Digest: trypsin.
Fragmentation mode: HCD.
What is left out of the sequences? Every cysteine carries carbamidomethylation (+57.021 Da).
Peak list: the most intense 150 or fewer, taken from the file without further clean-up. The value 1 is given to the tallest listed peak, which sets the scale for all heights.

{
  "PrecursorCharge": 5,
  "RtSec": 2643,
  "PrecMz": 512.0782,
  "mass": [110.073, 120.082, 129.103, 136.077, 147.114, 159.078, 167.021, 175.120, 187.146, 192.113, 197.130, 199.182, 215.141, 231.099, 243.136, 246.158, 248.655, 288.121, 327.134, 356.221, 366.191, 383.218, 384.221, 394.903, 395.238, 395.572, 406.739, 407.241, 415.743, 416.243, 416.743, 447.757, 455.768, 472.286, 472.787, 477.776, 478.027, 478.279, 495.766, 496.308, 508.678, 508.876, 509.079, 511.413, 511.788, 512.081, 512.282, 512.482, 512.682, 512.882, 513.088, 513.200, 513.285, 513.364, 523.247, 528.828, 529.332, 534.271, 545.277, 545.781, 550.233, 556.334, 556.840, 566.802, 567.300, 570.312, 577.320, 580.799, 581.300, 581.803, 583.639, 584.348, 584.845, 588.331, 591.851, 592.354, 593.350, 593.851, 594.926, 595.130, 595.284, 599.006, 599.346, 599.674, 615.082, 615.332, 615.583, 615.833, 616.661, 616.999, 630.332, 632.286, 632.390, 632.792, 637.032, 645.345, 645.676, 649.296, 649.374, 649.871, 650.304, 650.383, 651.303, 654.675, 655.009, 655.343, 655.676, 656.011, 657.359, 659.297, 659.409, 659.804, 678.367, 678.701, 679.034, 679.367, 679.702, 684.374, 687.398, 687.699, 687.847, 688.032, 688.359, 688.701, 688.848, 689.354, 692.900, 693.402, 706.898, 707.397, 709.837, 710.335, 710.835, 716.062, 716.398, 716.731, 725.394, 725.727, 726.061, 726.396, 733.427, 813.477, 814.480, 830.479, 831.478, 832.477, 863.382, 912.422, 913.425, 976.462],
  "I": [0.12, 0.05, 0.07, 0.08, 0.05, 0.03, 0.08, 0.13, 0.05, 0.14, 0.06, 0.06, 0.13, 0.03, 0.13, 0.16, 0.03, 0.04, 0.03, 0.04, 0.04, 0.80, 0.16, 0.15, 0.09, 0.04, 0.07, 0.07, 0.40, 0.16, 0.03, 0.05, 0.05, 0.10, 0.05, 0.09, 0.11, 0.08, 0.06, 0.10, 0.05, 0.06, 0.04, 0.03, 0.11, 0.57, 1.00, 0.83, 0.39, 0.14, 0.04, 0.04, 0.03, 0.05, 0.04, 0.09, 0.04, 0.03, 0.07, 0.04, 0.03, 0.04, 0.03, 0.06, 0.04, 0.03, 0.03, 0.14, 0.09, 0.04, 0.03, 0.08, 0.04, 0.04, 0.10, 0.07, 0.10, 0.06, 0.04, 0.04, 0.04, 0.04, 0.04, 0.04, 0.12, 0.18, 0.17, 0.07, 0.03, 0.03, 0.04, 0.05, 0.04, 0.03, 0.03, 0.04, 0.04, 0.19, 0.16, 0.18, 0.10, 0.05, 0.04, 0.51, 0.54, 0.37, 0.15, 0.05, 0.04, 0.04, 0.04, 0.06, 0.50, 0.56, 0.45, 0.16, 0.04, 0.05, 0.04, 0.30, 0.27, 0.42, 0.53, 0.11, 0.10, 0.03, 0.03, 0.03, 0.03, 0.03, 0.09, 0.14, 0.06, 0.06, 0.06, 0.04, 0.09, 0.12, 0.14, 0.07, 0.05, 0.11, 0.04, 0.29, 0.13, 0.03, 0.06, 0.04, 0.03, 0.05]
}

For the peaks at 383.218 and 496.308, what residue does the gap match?
A gap of 113.090 fits leucine or isoleucine (L/I), residue mass 113.084.

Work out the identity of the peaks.
175.120 = y1 +R, 246.158 = y2 +A, 383.218 = y3 +H, 192.113 = y3++, 496.308 = y4 +I, 248.655 = y4++, 556.334 = y9++, 591.851 = y10++ +A, 394.903 = y10+++, 599.006 = y16+++, 534.271 = b4, 649.296 = b5 +D, 545.277 = b9++, 580.799 = b10++ +A, 630.332 = b11++ +V, 687.847 = b12++ +D, 583.639 = b15+++ +AFR, 616.661 = b16+++ +V, 654.675 = b17+++ +N, 687.699 = b18+++ +V, 725.394 = b19+++ +I, 366.191 = y3-NH3, 508.678 = parent-NH3^5, 512.081 = parent^5, 550.233 = internal YRDD, 110.073 = immonium H, 120.082 = immonium F, 136.077 = immonium Y, 384.221 = y3 13C, 395.238 = y10+++ 13C, 395.572 = y10+++ 13C2, 508.876 = parent-NH3^5 13C, 509.079 = parent-NH3^5 13C2, 512.282 = parent^5 13C, 512.482 = parent^5 13C2, 512.682 = parent^5 13C3, 545.781 = b9++ 13C, 556.840 = y9++ 13C, 581.300 = b10++ 13C, 581.803 = b10++ 13C2, 592.354 = y10++ 13C, 599.346 = y16+++ 13C, 616.999 = b16+++ 13C, 650.304 = b5 13C, 651.303 = b5 13C2, 655.009 = b17+++ 13C, 655.343 = b17+++ 13C2, 655.676 = b17+++ 13C3, 688.032 = b18+++ 13C, 725.727 = b19+++ 13C, 726.061 = b19+++ 13C2, 726.396 = b19+++ 13C3

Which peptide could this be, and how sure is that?
VYRDDIGRNAVDAFRVNVIHAR [99%]